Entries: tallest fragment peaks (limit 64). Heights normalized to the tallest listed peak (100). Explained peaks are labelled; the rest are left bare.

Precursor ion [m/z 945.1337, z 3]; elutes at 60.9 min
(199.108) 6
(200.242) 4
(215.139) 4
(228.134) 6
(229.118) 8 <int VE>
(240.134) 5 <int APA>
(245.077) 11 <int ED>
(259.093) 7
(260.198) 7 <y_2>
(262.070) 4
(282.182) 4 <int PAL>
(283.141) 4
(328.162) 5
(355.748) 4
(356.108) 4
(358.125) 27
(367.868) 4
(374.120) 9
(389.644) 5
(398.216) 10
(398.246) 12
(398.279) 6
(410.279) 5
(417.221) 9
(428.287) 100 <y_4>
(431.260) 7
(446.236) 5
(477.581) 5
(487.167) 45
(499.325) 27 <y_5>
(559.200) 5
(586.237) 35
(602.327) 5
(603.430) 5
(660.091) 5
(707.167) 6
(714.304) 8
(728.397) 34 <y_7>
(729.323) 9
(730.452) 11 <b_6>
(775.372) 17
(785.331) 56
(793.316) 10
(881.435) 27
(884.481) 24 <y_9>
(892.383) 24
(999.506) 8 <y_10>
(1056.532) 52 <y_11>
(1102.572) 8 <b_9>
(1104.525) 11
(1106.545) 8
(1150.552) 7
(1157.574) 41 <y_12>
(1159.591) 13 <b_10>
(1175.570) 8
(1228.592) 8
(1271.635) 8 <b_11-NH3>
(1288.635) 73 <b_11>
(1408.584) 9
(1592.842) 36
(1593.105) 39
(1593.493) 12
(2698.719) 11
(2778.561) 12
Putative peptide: KIVEFLQEDGEVSAMTGDGVNDAPALK (fairly confident, 90%)
Mods: none
Formula: C122H197N31O44S
Theoretical neutral mass: 2832.3851 Da
Error: -2.1 ppm
Cleavages seen: 12 of 26
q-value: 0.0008

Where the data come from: The sample was prepared from Schistosoma mansoni. The digestion used trypsin.